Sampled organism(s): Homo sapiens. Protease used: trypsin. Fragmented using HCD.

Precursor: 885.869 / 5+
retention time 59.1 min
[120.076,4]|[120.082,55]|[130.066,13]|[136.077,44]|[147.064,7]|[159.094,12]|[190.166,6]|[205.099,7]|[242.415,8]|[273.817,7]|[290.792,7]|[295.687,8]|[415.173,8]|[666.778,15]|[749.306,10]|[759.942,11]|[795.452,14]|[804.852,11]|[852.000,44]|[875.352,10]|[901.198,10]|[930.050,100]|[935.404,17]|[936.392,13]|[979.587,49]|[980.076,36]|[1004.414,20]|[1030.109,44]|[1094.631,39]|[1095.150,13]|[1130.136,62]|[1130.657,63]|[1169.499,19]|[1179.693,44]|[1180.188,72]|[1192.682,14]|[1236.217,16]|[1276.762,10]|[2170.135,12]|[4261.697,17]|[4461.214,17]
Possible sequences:
* NHYNYGWSFYFGALSFIVAETVGVLAVNIYIEKNKELR | 90%
PTMs: none
Theoretical neutral mass: 4424.2634 Da
Matched intensity: 72%
Bonds covered: 16 of 37
Protein: Voltage-dependent calcium channel gamma-4 subunit (CACNG4, Q9UBN1)
Species: Homo sapiens
Observed mass: 4424.309 Da
Explained peaks: y9 1192.682 | y12++ 759.942 | y13++ 795.452 | y14++ 852.000 | y16++ 930.050 | y17++ 979.587 | y18++ 1030.109 | y19++ 1094.631 | y20++ 1130.136 | y21++ 1179.693 | y22++ 1236.217 | b3 415.173 | b6 749.306 | b7 935.404 | b9 1169.499 | b10++ 666.778 | b8-H2O 1004.414 | int(FG) 205.099 | immonium F 120.082 | immonium Y 136.077 | immonium W 159.094 | y21++ 13C 1180.188